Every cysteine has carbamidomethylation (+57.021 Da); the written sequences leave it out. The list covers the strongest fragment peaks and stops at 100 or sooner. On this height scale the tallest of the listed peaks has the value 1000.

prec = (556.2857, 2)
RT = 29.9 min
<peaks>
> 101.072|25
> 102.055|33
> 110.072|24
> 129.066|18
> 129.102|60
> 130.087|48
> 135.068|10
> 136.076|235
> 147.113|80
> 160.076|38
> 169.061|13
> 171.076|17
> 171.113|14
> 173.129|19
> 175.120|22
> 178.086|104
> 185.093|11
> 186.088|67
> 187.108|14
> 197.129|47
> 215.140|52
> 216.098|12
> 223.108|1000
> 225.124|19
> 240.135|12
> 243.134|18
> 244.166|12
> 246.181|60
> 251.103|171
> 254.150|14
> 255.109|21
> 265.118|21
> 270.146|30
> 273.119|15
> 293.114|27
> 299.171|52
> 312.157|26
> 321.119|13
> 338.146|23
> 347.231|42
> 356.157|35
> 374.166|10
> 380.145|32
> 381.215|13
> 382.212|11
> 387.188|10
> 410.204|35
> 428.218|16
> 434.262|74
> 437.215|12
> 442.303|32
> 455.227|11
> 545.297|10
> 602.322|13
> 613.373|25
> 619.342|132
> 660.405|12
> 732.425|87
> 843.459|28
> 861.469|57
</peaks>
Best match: SYELGQSTVK
Confidence: almost certain
Other candidates: nothing close
Chemical formula: C48H78N12O18
Monoisotopic mass: 1110.5557 Da
Precursor error: +1.0 ppm
Share of listed intensity explained: 79%
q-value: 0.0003
Observed mass: 1110.557 Da
Explained peaks:
a(2)	223.108
Y immonium	136.076
b(2)	251.103
y(6)	619.342
y(7)	732.425
y(1)	147.113
y(4)	434.262
internal-GQ	186.088
y(1)-H2O	129.102
y(2)	246.181
y(8)	861.469
internal-LGQ	299.171
internal-EL-CO	215.140
y(1)-NH3	130.087
y(3)	347.231
E immonium	102.055
b(3)	380.145
y(8)-H2O	843.459
internal-YE	293.114
Q immonium	101.072
internal-YE-CO	265.118
internal-GQS-H2O	255.109
internal-EL-H2O	225.124
internal-EL	243.134
internal-ELGQ	428.218
internal-GQS	273.119
internal-LG	171.113
internal-QS	216.098
y(5)-NH3	545.297
internal-GQST	374.166

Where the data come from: This sample is of Drosophila melanogaster origin. Recorded for this sample: extract: affinity pull-down. The proteins were cleaved with trypsin. Acquired on Q Exactive with HCD.